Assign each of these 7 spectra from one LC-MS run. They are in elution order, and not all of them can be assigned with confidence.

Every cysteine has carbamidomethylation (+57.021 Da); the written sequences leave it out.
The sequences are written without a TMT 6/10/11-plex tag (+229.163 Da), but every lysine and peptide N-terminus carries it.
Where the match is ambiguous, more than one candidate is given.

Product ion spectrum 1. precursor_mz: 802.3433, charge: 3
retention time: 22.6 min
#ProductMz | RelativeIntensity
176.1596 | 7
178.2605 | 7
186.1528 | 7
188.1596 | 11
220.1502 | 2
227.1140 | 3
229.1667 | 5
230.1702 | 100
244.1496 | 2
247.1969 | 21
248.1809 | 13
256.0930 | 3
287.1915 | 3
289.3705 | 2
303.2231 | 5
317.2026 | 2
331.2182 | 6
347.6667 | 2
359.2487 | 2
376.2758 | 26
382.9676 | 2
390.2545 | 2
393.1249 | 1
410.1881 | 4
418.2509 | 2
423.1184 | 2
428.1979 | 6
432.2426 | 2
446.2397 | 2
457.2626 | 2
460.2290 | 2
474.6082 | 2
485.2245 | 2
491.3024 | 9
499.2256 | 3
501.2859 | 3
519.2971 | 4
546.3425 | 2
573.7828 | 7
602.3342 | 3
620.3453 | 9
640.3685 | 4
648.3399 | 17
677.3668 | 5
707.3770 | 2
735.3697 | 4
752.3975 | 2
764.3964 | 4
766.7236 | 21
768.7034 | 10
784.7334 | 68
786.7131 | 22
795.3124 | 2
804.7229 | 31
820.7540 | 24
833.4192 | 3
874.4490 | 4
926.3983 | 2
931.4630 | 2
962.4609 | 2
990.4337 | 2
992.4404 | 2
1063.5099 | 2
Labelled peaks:
- intact tag, 230.17
- a1, 303.22
- b1, 331.22
- y1-NH3, 359.25
- y1, 376.28
- a2, 390.25
- b2, 418.25
- b6²⁺, 446.24
- y2, 491.30
- b3-H2O, 501.29
- b3, 519.30
- b9-H3PO4²⁺, 573.78
- y3-H2O, 602.33
- y3, 620.35
- b4, 648.34
- y4, 677.37
- a5, 707.38
- b5, 735.37
- y5, 764.40
- y6-H3PO4, 833.42
- b6-NH3, 874.45
- b7-NH3, 931.46
- y7-H3PO4, 962.46
- y8-H3PO4, 1063.51
Ranked matches:
* TSTESRGT(ph)DTES(ph)SGEDK	0.70
* TSTESRGT(ph)DT(ph)ESSGEDK	0.15
* TSTESRGT(ph)DTESS(ph)GEDK	0.10
These differ only in where the modification sits.
Protein match: DDB1- and CUL4-associated factor 8 (DCAF8, Q5TAQ9)
Residues: 60-76
Protein's organism: Homo sapiens

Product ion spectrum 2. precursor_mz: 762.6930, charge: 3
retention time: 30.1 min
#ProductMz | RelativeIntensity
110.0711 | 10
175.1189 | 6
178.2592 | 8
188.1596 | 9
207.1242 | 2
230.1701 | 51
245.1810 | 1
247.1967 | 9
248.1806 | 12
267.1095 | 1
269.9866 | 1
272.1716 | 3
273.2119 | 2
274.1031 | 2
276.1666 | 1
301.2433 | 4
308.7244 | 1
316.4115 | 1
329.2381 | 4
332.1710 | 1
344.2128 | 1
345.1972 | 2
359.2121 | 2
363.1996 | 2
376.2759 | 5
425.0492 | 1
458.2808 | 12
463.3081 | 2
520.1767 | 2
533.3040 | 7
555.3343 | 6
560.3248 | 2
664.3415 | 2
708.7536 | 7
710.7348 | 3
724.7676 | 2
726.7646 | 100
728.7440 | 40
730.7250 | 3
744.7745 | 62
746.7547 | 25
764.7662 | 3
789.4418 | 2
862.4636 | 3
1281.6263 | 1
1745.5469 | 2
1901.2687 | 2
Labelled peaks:
- H immonium, 110.07
- y1, 175.12
- intact tag, 230.17
- y2, 276.17
- a1, 301.24
- b1, 329.24
- y3, 363.20
- b2, 458.28
- y5, 533.30
- b3, 555.33
- b5, 789.44
- y8, 862.46
Ranked matches:
* VEPPHS(ph)SHEDLTDGLSTR	0.45
* VEPPHSS(ph)HEDLTDGLSTR	0.40
These differ only in where the modification sits.
Protein match: Transmembrane protein 94 (TMEM94, Q12767)
Residues: 439-456
Protein's organism: Homo sapiens

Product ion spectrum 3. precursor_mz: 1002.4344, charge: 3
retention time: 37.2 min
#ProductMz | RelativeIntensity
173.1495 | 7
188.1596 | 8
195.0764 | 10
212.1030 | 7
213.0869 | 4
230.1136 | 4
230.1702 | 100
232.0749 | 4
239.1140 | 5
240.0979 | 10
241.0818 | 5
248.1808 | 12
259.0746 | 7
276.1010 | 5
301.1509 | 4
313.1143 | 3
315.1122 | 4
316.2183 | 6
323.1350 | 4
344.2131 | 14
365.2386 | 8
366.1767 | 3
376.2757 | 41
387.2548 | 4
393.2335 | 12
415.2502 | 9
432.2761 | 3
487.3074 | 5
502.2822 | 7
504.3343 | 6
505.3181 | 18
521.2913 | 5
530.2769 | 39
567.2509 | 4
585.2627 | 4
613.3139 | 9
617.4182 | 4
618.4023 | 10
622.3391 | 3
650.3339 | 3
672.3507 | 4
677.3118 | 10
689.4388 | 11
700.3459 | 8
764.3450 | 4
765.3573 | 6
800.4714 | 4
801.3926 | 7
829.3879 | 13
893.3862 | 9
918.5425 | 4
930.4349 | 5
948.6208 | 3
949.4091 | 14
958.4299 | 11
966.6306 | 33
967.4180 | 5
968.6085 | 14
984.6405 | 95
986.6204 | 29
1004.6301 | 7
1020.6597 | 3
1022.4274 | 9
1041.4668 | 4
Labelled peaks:
- intact tag, 230.17
- a1, 365.24
- y1, 376.28
- b1, 393.23
- y2-NH3, 487.31
- y2, 504.33
- b2, 521.29
- y3, 617.42
- a3, 622.34
- b3, 650.33
- b4, 765.36
- b6-H2O, 949.41
- b6, 967.42
Ranked matches:
* YQEDSDPERS(ph)DY(ph)EEQQLQK	0.55
* YQEDS(ph)DPERSDY(ph)EEQQLQK	0.20
* YQEDS(ph)DPERS(ph)DYEEQQLQK	0.15
These differ only in where the modification sits.
Protein match: RNA demethylase ALKBH5 (ALKBH5, Q6P6C2)
Residues: 60-78
Protein's organism: Homo sapiens

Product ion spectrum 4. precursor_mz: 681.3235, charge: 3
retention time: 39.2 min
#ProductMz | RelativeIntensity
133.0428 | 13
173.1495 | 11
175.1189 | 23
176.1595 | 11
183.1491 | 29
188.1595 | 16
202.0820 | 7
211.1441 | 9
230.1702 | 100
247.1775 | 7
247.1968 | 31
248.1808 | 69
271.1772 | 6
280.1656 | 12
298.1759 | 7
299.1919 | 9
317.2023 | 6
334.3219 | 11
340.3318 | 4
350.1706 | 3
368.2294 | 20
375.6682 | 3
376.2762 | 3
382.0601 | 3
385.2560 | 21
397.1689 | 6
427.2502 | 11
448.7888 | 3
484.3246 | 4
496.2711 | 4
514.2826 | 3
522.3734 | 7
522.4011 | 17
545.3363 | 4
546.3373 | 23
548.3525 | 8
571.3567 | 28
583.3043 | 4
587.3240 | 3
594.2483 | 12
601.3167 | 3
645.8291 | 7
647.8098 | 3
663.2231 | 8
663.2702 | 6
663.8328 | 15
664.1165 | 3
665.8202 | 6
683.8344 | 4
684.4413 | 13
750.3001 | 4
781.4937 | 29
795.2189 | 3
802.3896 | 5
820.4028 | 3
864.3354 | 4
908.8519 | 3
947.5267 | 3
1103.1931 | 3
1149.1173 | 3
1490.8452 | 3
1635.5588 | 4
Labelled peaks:
- C(cam) immonium, 133.04
- y1, 175.12
- intact tag, 230.17
- y2-NH3, 271.18
- internal-PIS-H2O, 280.17
- internal-PIS, 298.18
- y3-NH3, 368.23
- y3, 385.26
- b1, 397.17
- b2-H3PO4, 427.25
- y4, 484.32
- b3-H3PO4, 514.28
- y5, 571.36
- b3-H2O, 594.25
- b4-H3PO4, 601.32
- y12-NH3²⁺, 663.83
- y6, 684.44
- y7, 781.49
- b6-H3PO4, 802.39
Ranked matches:
* S(ph)QSSSNCSNPISVPLR	0.55
* SQSSSNCS(ph)NPISVPLR	0.35
* SQS(ph)SSNCSNPISVPLR	0.05
These differ only in where the modification sits.
Protein match: Insulin receptor substrate 1 (IRS1, P35568)
Residues: 270-285
Protein's organism: Homo sapiens

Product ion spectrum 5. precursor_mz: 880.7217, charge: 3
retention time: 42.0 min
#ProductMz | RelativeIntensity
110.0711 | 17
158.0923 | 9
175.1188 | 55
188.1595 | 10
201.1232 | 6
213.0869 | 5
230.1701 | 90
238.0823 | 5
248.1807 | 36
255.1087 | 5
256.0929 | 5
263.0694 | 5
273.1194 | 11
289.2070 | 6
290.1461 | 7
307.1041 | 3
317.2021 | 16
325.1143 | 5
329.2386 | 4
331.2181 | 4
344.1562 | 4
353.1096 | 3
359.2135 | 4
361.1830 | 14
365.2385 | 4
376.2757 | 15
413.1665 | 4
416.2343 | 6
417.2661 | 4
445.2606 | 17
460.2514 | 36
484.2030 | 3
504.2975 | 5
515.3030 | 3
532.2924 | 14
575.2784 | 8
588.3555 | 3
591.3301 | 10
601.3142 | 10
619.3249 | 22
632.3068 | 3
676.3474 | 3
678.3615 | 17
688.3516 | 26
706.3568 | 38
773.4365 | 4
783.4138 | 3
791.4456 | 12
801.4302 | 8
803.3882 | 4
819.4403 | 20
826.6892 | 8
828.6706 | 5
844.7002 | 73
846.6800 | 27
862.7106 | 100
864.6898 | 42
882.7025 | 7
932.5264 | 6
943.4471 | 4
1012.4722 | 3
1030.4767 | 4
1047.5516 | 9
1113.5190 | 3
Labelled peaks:
- y1-NH3, 158.09
- y1, 175.12
- intact tag, 230.17
- y2-NH3, 273.12
- a1, 289.21
- y2, 290.15
- b1, 317.20
- y3-NH3, 344.16
- y3, 361.18
- a2, 417.27
- b2, 445.26
- y4, 460.25
- a3, 504.30
- b3, 532.29
- y5, 575.28
- a4, 591.33
- b4-H2O, 601.31
- b4, 619.32
- a5, 678.36
- b5, 706.36
- a6, 791.45
- b6-H2O, 801.43
- y7, 803.39
- b6, 819.44
- b7, 932.53
- y9-H3PO4, 943.45
- y10-H3PO4, 1030.48
- b8, 1047.55
Ranked matches:
* SQSSSLLDM(ox)GNM(ox)SAS(ph)DLDVADR	0.85
* SQSSSLLDM(ox)GNM(ox)S(ph)ASDLDVADR	0.10
These differ only in where the modification sits.
Protein match: Exocyst complex component 1 (EXOC1, Q9NV70)
Residues: 487-508
Protein's organism: Homo sapiens
Stretches of unproven order: M9-S15, D16-L17

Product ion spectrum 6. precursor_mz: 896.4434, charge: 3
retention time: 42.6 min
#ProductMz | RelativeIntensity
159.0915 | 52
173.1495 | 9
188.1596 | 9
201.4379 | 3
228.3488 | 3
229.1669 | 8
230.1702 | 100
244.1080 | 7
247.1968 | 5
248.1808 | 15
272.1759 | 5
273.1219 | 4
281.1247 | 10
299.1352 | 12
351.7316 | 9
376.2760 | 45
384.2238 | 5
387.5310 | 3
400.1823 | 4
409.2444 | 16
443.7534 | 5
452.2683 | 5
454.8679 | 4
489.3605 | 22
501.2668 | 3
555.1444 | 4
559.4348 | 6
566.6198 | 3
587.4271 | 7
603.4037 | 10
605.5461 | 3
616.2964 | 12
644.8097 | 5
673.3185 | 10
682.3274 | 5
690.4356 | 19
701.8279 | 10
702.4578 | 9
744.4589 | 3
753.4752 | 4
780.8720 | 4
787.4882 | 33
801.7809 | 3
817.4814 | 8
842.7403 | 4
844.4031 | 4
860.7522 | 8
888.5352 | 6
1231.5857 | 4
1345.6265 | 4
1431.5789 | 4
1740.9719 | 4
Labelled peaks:
- W immonium, 159.09
- intact tag, 230.17
- internal-GW, 244.11
- internal-PSN-H2O, 281.12
- internal-PSN, 299.14
- b2²⁺, 351.73
- y1, 376.28
- internal-TPSN, 400.18
- b3²⁺, 409.24
- b4-H3PO4²⁺, 443.75
- y2, 489.36
- b5-H3PO4²⁺, 501.27
- a1, 559.43
- b1, 587.43
- y3, 603.40
- b7-H3PO4²⁺, 616.30
- b8-H3PO4²⁺, 644.81
- b9-H3PO4²⁺, 673.32
- y4, 690.44
- b10-H3PO4²⁺, 701.83
- b2, 702.46
- y5, 787.49
- b3, 817.48
- y6, 888.54
- b7-H3PO4, 1231.59
- b9-H3PO4, 1345.63
Ranked matches:
* KDDS(ph)DDDGGGWITPSNIK	0.99
Protein match: RNA-binding protein NOB1 (NOB1, Q9ULX3)
Residues: 198-215
Protein's organism: Homo sapiens
Stretches of unproven order: S4-I12

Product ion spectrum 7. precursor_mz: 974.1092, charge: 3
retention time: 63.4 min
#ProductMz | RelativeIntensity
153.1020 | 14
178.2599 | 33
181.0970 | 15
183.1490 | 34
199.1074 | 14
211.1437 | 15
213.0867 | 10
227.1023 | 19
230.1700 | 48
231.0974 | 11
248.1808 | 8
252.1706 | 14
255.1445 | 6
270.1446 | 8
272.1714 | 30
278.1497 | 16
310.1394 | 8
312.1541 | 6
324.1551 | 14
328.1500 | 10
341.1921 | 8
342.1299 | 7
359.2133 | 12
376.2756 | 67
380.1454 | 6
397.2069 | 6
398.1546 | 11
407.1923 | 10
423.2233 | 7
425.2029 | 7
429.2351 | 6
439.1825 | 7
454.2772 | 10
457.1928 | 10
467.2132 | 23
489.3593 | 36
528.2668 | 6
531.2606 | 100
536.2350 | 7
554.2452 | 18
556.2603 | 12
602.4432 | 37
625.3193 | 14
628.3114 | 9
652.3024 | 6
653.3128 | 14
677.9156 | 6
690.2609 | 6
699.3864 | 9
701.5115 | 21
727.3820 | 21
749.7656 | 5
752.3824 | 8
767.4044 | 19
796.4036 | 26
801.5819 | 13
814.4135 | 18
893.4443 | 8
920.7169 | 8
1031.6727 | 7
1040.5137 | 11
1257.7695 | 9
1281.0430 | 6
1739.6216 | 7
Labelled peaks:
- intact tag, 230.17
- y2-NH3, 255.14
- y2, 272.17
- internal-DPV, 312.15
- y3-H3PO4, 341.19
- b1, 359.21
- y4-H3PO4, 454.28
- b3, 531.26
- b4, 628.31
- a5, 699.39
- b5, 727.38
- y7-H3PO4, 767.40
- b6-H2O, 796.40
- b6, 814.41
Ranked matches:
* EGDPVSLSTPLETEFGS(ph)PSELS(ph)PR	0.70
* EGDPVSLST(ph)PLETEFGSPSELS(ph)PR	0.10
* EGDPVSLS(ph)TPLETEFGSPSELS(ph)PR	0.05
* none of these	0.15
These differ only in where the modification sits.
Protein match: Telomerase Cajal body protein 1 (WRAP53, Q9BUR4)
Residues: 69-92
Protein's organism: Homo sapiens

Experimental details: Species sampled: Homo sapiens. Sample details: strain: SGBS; material: preadipocyte cells; extract: TiO2-enriched phosphopeptides; multiplexed conditions: control and GPR146 knockdown, 3 replicates each. The enzyme used for digestion was trypsin. Instrument: Orbitrap Fusion Lumos; fragmentation: HCD.